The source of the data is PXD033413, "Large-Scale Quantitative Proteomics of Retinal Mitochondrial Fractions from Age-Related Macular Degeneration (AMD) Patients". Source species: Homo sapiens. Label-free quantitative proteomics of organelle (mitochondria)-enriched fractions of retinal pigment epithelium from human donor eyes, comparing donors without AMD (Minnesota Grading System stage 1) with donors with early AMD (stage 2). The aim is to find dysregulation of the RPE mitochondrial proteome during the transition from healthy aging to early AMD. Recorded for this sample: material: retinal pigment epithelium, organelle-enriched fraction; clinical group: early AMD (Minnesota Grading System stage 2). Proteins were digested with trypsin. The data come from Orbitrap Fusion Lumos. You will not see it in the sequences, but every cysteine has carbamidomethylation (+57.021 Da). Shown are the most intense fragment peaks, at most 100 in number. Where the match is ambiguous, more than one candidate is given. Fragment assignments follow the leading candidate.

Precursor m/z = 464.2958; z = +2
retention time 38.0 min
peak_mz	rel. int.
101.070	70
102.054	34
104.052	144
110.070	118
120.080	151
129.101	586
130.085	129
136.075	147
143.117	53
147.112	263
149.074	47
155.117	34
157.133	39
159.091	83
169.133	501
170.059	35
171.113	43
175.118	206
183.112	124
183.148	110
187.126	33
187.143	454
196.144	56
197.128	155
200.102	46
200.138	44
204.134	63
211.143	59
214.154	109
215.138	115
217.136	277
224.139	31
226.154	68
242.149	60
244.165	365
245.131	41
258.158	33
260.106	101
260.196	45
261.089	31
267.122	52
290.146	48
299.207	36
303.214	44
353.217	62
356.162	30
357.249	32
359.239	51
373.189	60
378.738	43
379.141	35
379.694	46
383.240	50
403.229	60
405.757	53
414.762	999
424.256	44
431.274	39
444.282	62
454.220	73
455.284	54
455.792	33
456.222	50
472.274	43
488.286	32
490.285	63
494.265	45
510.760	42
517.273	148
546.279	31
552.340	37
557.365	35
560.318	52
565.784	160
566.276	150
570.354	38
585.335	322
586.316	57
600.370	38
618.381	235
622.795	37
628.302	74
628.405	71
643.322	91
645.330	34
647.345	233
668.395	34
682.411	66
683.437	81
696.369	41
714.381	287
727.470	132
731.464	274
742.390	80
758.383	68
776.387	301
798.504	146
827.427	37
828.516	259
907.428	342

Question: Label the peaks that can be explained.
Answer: 147.112: y1+ +K | 260.196: y2+ +L | 357.249: y3+ +P | 557.365: y5+ +TV | 727.470: y7+ +GL | 828.516: y8+ +T | 414.762: y8++ | 472.274: b5+ | 668.395: b7+ +VP | 129.101: y1-H2O+ | 130.085: y1-NH3+ | 405.757: y8-H2O++ | 183.112: b2-H2O+ | 353.217: b4-H2O+ | 444.282: a5+

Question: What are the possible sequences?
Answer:
1. VTGLTVPLK | 0.99
Probable co-eluting peptide: LMQLMESEQKR/3 at m/z 464.90, with 175.118: y1+ | 245.131: b2+ | 303.214: y2+ | 373.189: b3+ | 431.274: y3+ | 647.345: y5+ | 776.387: y6+ | 907.428: y7+